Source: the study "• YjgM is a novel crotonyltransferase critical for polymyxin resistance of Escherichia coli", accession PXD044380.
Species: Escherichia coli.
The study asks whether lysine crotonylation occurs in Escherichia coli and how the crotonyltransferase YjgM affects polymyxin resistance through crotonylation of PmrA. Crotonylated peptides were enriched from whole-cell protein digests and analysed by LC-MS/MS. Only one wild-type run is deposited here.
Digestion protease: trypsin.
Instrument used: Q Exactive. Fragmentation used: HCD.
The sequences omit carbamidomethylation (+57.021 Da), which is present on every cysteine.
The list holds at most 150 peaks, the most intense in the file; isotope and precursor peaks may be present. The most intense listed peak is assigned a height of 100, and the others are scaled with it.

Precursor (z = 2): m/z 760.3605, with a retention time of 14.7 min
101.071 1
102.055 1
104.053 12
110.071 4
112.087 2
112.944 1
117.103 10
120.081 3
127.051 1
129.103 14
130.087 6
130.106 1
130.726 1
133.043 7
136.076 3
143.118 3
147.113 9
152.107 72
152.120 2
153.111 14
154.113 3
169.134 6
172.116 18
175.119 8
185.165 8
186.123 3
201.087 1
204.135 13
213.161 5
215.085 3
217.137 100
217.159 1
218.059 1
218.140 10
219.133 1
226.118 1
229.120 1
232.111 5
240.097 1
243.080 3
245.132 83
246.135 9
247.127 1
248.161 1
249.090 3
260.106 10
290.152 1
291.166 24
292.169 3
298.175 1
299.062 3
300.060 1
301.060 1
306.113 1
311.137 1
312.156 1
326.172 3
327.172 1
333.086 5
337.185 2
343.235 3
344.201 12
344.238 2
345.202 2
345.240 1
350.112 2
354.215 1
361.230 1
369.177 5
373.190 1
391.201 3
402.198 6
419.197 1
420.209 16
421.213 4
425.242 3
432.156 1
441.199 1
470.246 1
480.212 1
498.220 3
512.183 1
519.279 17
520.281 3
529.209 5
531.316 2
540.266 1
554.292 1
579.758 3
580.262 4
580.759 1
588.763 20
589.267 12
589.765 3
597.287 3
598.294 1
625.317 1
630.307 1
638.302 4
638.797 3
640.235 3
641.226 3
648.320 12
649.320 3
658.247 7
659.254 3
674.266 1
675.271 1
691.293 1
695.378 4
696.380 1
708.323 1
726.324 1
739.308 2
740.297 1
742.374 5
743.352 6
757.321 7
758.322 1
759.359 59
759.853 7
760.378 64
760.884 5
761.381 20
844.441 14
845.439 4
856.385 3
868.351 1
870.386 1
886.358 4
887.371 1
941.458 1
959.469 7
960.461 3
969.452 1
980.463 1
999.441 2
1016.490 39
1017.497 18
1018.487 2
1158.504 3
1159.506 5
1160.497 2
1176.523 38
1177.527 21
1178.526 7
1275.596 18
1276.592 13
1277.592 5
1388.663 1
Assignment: MLVCGDK(+68.03)EVESGK (fairly high, 90%)
Modified residues: crotonylation on K7 | Formula: C63H106N16O23S2 | Calculated mass: 1518.7058 Da | Bond coverage: 12 of 12 | Source protein: Threonine--tRNA ligase (thrS, Q8XE27) | Protein's organism: Escherichia coli | Precursor neutral mass: 1518.706 Da | Residues the ladder does not order: none
Annotated peaks: imm(E) = 102.055 | imm(M) = 104.053 | y1-H2O = 129.103 | y1-NH3 = 130.087 | y1-H2O 13C = 130.106 | imm(C(cam)) = 133.043 | y1 = 147.113 | int. LV-CO = 185.165 | y2-H2O = 186.123 | y2 = 204.135 | int. LV = 213.161 | a2 = 217.137 | int. CG = 218.059 | a2 13C = 218.140 | int. EV = 229.120 | int. VC-CO = 232.111 | b2 = 245.132 | b2 13C = 246.135 | int. VC = 260.106 | y3 = 291.166 | y3 13C = 292.169 | int. K(+68.03)E-CO = 298.175 | int. DK(+68.03) = 312.156 | int. K(+68.03)E = 326.172 | int. K(+68.03)E 13C = 327.172 | int. CGD = 333.086 | b3 = 344.201 | b3 13C = 345.202 | int. GDK(+68.03) = 369.177 | int. LVC = 373.190 | y4-H2O = 402.198 | y4 = 420.209 | y4 13C = 421.213 | int. K(+68.03)EV = 425.242 | int. VCGD = 432.156 | int. DK(+68.03)E = 441.199 | int. GDK(+68.03)E = 498.220 | y5 = 519.279 | y5 13C = 520.281 | int. CGDK(+68.03) = 529.209 | int. DK(+68.03)EV = 540.266 | y10-H2O^2 = 579.758 | y10-H2O^2 13C = 580.262 | y10-H2O^2 13C2 = 580.759 | y10^2 = 588.763 | y10^2 13C = 589.267 | y10^2 13C2 = 589.765 | y6-H2O = 630.307 | y11^2 = 638.302 | y6 = 648.320 | y6 13C = 649.320 | y7 = 844.441 | y7 13C = 845.439 | y8-H2O = 941.458 | y8 = 959.469 | y9 = 1016.490 | y9 13C = 1017.497 | y10-H2O = 1158.504 | y10 = 1176.523 | y10 13C = 1177.527 | y10 13C2 = 1178.526 | y11 = 1275.596 | y11 13C = 1276.592 | y11 13C2 = 1277.592 | y12 = 1388.663